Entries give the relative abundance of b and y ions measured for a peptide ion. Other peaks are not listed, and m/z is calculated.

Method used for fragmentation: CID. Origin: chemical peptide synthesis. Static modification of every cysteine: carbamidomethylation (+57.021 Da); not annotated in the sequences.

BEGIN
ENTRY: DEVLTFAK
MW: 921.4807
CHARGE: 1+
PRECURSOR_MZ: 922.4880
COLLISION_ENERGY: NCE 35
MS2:
(344.15, 38) <b3>
(365.22, 42) <y3>
(457.23, 15) <b4>
(466.27, 65) <y4>
(558.28, 23) <b5>
(579.35, 48) <y5>
(678.42, 78) <y6>
(705.35, 19) <b6>
(776.38, 43) <b7>
(807.46, 100) <y7>
END

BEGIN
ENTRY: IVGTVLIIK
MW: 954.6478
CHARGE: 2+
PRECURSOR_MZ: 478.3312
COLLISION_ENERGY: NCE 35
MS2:
(147.11, 1) <y1>
(213.16, 34) <b2>
(260.20, 1) <y2>
(270.18, 1) <b3>
(293.22, 1) <y5²⁺>
(371.23, 2) <b4>
(372.25, 1) <y7²⁺>
(373.28, 2) <y3>
(421.79, 1) <y8²⁺>
(486.36, 3) <y4>
(583.38, 1) <b6>
(585.43, 5) <y5>
(686.48, 3) <y6>
(696.47, 1) <b7>
(743.50, 100) <y7>
(809.55, 1) <b8>
(842.57, 6) <y8>
END

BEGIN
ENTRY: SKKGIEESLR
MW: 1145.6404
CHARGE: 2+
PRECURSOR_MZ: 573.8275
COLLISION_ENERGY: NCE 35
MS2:
(175.12, 7) <y1>
(216.13, 19) <b2>
(288.20, 1) <y2>
(317.16, 1) <y5²⁺>
(322.19, 1) <b6²⁺>
(344.23, 12) <b3>
(375.24, 9) <y3>
(401.25, 4) <b4>
(402.22, 2) <y7²⁺>
(430.23, 1) <b8²⁺>
(466.26, 100) <y8²⁺>
(486.77, 1) <b9²⁺>
(504.28, 13) <y4>
(514.33, 19) <b5>
(530.31, 9) <y9²⁺>
(633.32, 24) <y5>
(643.38, 6) <b6>
(746.40, 12) <y6>
(772.42, 3) <b7>
(803.43, 98) <y7>
(859.45, 1) <b8>
(931.52, 39) <y8>
(972.54, 6) <b9>
(1059.62, 1) <y9>
END

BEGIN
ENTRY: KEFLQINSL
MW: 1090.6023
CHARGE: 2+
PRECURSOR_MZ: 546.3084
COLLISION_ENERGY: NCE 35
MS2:
(219.13, 25) <y2>
(258.14, 4) <b2>
(259.65, 1) <b4²⁺>
(333.18, 42) <y3>
(380.22, 1) <b6²⁺>
(405.21, 17) <b3>
(437.25, 4) <b7²⁺>
(446.26, 60) <y4>
(480.76, 66) <b8²⁺>
(518.30, 59) <b4>
(574.32, 43) <y5>
(646.36, 90) <b5>
(687.40, 14) <y6>
(759.44, 100) <b6>
(834.47, 8) <y7>
(873.48, 47) <b7>
(960.51, 21) <b8>
(963.51, 1) <y8>
END

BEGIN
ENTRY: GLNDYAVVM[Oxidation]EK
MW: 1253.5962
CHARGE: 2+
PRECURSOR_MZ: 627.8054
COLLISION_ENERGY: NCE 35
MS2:
(276.16, 7) <y2>
(285.16, 4) <b3>
(311.17, 1) <y5²⁺>
(400.18, 16) <b4>
(423.19, 55) <y3>
(428.22, 1) <y7²⁺>
(522.26, 100) <y4>
(542.75, 53) <y9²⁺>
(563.25, 40) <b5>
(599.29, 13) <y10²⁺>
(621.33, 37) <y5>
(634.28, 2) <b6>
(692.36, 78) <y6>
(733.35, 44) <b7>
(832.42, 34) <b8>
(855.43, 36) <y7>
(970.46, 20) <y8>
(979.46, 10) <b9>
(1084.50, 18) <y9>
(1108.50, 6) <b10>
END

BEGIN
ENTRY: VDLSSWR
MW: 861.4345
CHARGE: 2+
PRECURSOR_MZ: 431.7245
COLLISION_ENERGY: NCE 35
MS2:
(175.12, 11) <y1>
(215.10, 40) <b2>
(268.13, 1) <y4²⁺>
(324.68, 13) <y5²⁺>
(328.19, 20) <b3>
(361.20, 7) <y2>
(382.19, 1) <y6²⁺>
(415.22, 12) <b4>
(448.23, 38) <y3>
(502.25, 2) <b5>
(535.26, 65) <y4>
(648.35, 100) <y5>
(688.33, 15) <b6>
(763.37, 14) <y6>
END

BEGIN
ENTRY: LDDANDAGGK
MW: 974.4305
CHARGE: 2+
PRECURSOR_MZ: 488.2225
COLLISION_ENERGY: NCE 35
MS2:
(147.11, 4) <y1>
(204.13, 2) <y2>
(224.11, 1) <y5²⁺>
(229.12, 33) <b2>
(261.16, 9) <y3>
(281.14, 1) <y6²⁺>
(316.65, 2) <y7²⁺>
(332.19, 15) <y4>
(344.15, 17) <b3>
(374.17, 21) <y8²⁺>
(415.18, 12) <b4>
(447.22, 13) <y5>
(529.23, 6) <b5>
(561.26, 34) <y6>
(632.30, 31) <y7>
(644.25, 5) <b6>
(715.29, 2) <b7>
(747.33, 100) <y8>
(772.31, 1) <b8>
(829.33, 3) <b9>
(862.35, 23) <y9>
END

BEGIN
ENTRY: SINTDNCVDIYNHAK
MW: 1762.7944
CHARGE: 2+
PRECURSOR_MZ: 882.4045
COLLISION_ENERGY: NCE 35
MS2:
(315.17, 11) <b3>
(355.21, 3) <y3>
(469.25, 37) <y4>
(531.24, 3) <b5>
(617.29, 7) <y10²⁺>
(632.32, 55) <y5>
(645.28, 10) <b6>
(745.40, 68) <y6>
(782.35, 74) <y13²⁺>
(805.31, 11) <b7>
(838.89, 23) <y14²⁺>
(860.43, 100) <y7>
(904.38, 11) <b8>
(959.49, 22) <y8>
(1019.41, 33) <b9>
(1119.53, 17) <y9>
(1132.49, 9) <b10>
(1233.57, 40) <y10>
(1295.56, 7) <b11>
(1348.59, 21) <y11>
(1449.64, 17) <y12>
(1546.66, 26) <b13>
(1563.69, 3) <y13>
END

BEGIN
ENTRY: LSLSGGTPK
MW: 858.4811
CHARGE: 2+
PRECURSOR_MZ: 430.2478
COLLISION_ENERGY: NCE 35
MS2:
(147.11, 1) <y1>
(201.12, 38) <b2>
(230.13, 1) <y5²⁺>
(244.17, 8) <y2>
(273.65, 1) <y6²⁺>
(314.21, 3) <b3>
(330.19, 20) <y7²⁺>
(345.21, 3) <y3>
(373.71, 3) <y8²⁺>
(401.24, 15) <b4>
(402.23, 8) <y4>
(458.26, 2) <b5>
(459.26, 37) <y5>
(515.28, 1) <b6>
(546.29, 73) <y6>
(616.33, 3) <b7>
(659.37, 100) <y7>
(713.38, 1) <b8>
(746.40, 27) <y8>
END

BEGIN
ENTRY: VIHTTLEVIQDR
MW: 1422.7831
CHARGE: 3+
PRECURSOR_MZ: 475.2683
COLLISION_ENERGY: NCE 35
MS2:
(175.12, 2) <y1>
(175.61, 1) <b3²⁺>
(209.61, 3) <y3²⁺>
(213.16, 4) <b2>
(226.14, 1) <b4²⁺>
(266.15, 27) <y4²⁺>
(290.15, 15) <y2>
(315.68, 33) <y5²⁺>
(333.20, 7) <b6²⁺>
(350.22, 1) <b3>
(380.20, 12) <y6²⁺>
(397.72, 26) <b7²⁺>
(418.20, 98) <y3>
(436.75, 4) <y7²⁺>
(447.26, 100) <b8²⁺>
(487.27, 1) <y8²⁺>
(503.80, 52) <b9²⁺>
(531.29, 68) <y4>
(537.79, 1) <y9²⁺>
(552.31, 3) <b5>
(567.83, 13) <b10²⁺>
(606.32, 7) <y10²⁺>
(625.34, 2) <b11²⁺>
(630.36, 31) <y5>
(662.86, 2) <y11²⁺>
(665.40, 14) <b6>
(759.40, 4) <y6>
(794.44, 39) <b7>
(872.48, 1) <y7>
(893.51, 37) <b8>
(1006.59, 1) <b9>
END